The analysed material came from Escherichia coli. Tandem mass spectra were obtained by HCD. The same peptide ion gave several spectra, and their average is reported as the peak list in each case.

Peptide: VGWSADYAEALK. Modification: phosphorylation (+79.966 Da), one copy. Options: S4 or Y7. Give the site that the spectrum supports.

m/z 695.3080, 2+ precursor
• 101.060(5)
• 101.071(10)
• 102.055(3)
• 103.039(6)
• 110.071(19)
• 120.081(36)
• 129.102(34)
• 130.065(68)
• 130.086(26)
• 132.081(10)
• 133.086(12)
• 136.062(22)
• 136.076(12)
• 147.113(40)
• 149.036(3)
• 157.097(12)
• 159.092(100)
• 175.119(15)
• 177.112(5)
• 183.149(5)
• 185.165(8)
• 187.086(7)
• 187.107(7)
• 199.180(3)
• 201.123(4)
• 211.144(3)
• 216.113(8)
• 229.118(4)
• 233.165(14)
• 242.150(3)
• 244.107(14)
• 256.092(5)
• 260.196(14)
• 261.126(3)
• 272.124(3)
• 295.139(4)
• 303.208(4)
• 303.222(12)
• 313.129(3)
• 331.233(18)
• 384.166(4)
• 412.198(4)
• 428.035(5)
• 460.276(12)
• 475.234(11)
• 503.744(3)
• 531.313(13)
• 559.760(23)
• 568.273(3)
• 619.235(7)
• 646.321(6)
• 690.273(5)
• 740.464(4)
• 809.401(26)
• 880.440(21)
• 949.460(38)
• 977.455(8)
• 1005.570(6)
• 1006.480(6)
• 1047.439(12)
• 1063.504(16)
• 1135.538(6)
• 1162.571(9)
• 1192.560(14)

The modification is placed on S4, which gives VGWS(+79.97)ADYAEALK. Putting the modification on S4 matches y7 at 809.401 and y8 at 880.440; putting it on Y7 does not.

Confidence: 99%
Marked peaks: 102.055: imm. E | 129.102: a2 | 130.086: y1-NH3 | 136.076: imm. Y | 147.113: y1 | 157.097: b2 | 159.092: imm. W | 216.113: internal GW-CO | 244.107: internal GW | 260.196: y2 | 272.124: internal AEA | 331.233: y3 | 412.198: b4-H3PO4 | 460.276: y4 | 475.234: y9-H3PO4++ | 531.313: y5 | 568.273: y10-H3PO4++ | 646.321: precursor-H3PO4++ | 809.401: y7 | 880.440: y8 | 949.460: y9-H3PO4 | 1047.439: y9 | 1135.538: y10-H3PO4 | 1192.560: y11-H3PO4